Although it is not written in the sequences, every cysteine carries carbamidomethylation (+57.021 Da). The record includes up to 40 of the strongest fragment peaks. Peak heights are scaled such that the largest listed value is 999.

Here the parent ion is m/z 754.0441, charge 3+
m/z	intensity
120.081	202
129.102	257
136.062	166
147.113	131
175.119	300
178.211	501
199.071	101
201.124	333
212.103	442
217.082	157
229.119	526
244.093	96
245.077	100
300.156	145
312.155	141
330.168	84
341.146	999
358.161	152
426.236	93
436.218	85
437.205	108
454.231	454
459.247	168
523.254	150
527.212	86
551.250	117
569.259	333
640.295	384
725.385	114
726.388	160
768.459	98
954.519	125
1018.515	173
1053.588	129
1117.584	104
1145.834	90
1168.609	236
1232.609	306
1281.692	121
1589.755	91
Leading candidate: no reliable match
Precursor neutral mass: 2259.110 Da

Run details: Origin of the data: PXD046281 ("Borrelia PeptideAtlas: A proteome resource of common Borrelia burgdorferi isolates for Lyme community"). Sample origin: Borreliella burgdorferi.